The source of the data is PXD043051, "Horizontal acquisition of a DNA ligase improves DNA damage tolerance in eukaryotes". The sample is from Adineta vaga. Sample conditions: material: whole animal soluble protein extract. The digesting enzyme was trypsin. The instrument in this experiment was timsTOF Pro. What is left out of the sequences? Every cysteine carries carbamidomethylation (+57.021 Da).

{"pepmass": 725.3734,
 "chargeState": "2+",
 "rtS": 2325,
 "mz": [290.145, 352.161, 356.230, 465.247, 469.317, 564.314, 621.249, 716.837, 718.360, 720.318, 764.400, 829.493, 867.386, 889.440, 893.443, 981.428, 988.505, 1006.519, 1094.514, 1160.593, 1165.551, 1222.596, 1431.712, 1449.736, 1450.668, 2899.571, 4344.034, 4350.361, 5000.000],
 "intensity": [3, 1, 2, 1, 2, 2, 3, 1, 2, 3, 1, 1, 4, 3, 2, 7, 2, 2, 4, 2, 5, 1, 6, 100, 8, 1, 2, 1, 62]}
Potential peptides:
  KGVAINFVTDDDR (0.90)
Modified residues: none
Precursor mass error: +4.3 ppm
Bonds covered: 7 of 12
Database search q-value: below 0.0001
Order taken from the database: K1-V3, T9-D11, D12-R13
Peak annotations: y2 = 290.145; y5 = 621.249; y6 = 720.318; y7 = 867.386; y8 = 981.428; y9 = 1094.514; y10 = 1165.551; b4 = 356.230; b5 = 469.317; b8 = 829.493; b11 = 1160.593; p = 1449.736